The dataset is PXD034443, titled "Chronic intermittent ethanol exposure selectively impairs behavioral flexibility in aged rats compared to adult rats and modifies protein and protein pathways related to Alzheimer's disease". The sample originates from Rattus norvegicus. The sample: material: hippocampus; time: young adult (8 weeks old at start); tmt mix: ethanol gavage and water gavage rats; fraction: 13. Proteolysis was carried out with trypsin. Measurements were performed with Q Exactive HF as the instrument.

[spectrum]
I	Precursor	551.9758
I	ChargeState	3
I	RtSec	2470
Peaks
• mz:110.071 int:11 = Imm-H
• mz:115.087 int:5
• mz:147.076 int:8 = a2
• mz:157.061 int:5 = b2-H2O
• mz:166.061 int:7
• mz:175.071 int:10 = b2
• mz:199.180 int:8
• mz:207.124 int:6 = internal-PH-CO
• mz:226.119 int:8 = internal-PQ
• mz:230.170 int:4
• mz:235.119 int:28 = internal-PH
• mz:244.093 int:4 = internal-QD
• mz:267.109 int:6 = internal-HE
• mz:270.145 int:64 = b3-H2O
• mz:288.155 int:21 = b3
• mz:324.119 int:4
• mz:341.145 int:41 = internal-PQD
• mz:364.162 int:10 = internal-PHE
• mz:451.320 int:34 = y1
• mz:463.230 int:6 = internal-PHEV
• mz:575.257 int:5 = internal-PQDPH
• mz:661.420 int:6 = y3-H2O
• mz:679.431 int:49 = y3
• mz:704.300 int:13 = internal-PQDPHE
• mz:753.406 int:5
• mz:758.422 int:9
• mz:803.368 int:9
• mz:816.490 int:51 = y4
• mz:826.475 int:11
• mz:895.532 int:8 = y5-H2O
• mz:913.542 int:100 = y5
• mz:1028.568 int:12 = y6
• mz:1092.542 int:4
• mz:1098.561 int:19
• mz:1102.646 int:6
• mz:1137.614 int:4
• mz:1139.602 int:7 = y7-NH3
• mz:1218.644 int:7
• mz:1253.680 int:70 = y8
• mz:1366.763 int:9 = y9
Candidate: SSIIPQDPHEVK(tmtpro)
How sure: near certain
Mods: a TMTpro tag on K12; Molecular formula: C67[13C]7H121N17[15N]2O23; Error: -0.2 ppm; Explained intensity: 85%; Backbone bonds with an ion: 8 of 11; Precursor neutral mass: 1652.906 Da; Stretches of unproven order: P5-Q6, E10-V11